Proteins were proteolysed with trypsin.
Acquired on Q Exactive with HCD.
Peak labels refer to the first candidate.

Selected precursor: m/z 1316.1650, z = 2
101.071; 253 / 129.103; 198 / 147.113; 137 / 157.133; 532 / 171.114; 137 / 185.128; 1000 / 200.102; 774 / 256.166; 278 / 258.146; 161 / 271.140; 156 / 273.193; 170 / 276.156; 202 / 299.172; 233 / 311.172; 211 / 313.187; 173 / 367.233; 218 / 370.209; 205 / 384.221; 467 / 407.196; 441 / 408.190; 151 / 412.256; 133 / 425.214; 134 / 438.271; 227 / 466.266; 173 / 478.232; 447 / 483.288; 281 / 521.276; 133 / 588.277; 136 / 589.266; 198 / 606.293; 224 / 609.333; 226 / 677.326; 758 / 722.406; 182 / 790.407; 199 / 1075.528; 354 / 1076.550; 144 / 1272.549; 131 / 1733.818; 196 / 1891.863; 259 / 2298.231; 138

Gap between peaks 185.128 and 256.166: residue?
It works out to 71.038, which fits alanine (A) (residue mass 71.037).

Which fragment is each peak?
147.113 = y1 +K, 276.156 = y2 +E, 407.196 = y3 +M, 478.232 = y4 +A, 606.293 = y5 +Q, 677.326 = y6 +A, 790.407 = y7 +I, 1075.528 = y10 +GDL, 1733.818 = y16, 185.128 = b2 +AI, 256.166 = b3 +A, 384.221 = b4 +Q, 483.288 = b5 +V, 129.103 = y1-H2O, 258.146 = y2-H2O, 588.277 = y5-H2O, 589.266 = y5-NH3, 466.266 = b5-NH3, 609.333 = b7-H2O, 722.406 = b8-H2O, 157.133 = a2, 171.114 = int IG, 200.102 = int AQ, 271.140 = int AQA, 299.172 = int AQV, 313.187 = int IAQ, 412.256 = int IAQV, 101.071 = immonium Q

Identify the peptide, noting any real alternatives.
- AIAQVGSISANSDQTIGDLIAQAMEK, near certain, 99%

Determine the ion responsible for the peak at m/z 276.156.
m/z 276.156 is labelled y2, which refers to the last 2 residues (EK), charge 1+.